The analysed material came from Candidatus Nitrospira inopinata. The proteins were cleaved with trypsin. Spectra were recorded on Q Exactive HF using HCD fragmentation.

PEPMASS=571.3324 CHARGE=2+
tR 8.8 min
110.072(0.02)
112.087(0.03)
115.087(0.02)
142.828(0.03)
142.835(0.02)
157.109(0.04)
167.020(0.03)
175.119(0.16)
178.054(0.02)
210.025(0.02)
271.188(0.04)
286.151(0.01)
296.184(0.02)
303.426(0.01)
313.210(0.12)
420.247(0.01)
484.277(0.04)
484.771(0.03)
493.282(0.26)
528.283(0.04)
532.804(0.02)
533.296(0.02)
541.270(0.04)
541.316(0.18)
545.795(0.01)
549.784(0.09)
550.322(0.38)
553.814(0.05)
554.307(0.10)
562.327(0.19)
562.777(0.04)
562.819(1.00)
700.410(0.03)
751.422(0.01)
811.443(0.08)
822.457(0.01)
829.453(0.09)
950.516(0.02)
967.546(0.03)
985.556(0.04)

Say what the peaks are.
- y_1, 175.119
- y_7, 700.410
- y_8, 829.453
- y_9, 985.556
- y_9^2+, 493.282
- b_2, 313.210
- b_8^2+, 420.247
- b_9, 967.546
- b_9^2+, 484.277
- y_1-H2O, 157.109
- y_2-NH3, 286.151
- y_5-NH3, 541.316
- y_8-H2O, 811.443
- y_9-NH3^2+, 484.771
- b_2-NH3, 296.184
- b_7-NH3, 751.422
- b_8-NH3, 822.457
- b_9-NH3, 950.516
- precursor-H2O^2+, 562.327
- precursor-NH3^2+, 562.819
- imm(R-NH3), 112.087

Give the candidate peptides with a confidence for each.
RREAAIAAQR - 99%